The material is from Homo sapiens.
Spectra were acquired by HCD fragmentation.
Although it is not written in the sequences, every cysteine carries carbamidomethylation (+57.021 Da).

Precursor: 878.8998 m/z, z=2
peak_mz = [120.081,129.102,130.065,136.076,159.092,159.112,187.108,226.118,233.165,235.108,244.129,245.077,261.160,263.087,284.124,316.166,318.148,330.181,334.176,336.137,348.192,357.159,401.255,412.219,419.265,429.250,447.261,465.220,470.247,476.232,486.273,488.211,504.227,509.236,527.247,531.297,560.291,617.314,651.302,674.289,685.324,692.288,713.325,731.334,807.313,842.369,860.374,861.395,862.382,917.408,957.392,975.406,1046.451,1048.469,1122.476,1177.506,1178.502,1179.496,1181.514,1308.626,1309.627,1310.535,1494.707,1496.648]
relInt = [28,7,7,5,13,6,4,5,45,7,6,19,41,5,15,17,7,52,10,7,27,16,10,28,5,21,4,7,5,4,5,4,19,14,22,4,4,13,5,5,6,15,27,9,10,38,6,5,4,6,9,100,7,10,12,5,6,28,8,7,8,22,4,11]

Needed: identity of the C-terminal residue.
Aspartate [D].

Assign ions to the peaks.
y2 +ED 263.087, y5 +KDW 692.288, y6 +D 807.313, y8 +PA 975.406, y8^2 488.211, y9 +F 1122.476, y10 +G 1179.496, y11 +M 1310.535, y13 +SV 1496.648, b2 +IF 261.160, b3 +S 348.192, b4 +V 447.261, b12 1308.626, b13 +W 1494.707, y2-H2O 245.077, y8-H2O 957.392, b3-H2O 330.181, b4-H2O 429.250, b5-H2O 560.291, b6-H2O 617.314, a2 233.165, a4 419.265, int SV-CO 159.112, int SV 187.108, int FS 235.108, int DK 244.129, int PAD 284.124, int FPA 316.166, int SVM 318.148, int FSV 334.176, int MGF 336.137, int PADK 412.219, int FSVM 465.220, int PADKD 527.247, int PADKDW 713.325, Imm-F 120.081, Imm-W 159.092, b12 isotope 1309.627

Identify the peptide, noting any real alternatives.
IFSVMGFPADKDWED
Est. probability: 0.99

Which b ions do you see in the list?
b2, b3, b4, b12 and b13.

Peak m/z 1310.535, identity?
The ion y11 gives the peak at m/z 1310.535; it corresponds to the last 11 residues (MGFPADKDWED), charge 1+.

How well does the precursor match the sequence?
The mass error is +2.1 ppm, as the calculated m/z is 878.8980.

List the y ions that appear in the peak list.
y2, y5, y6, y8, y9, y10, y11 and y13.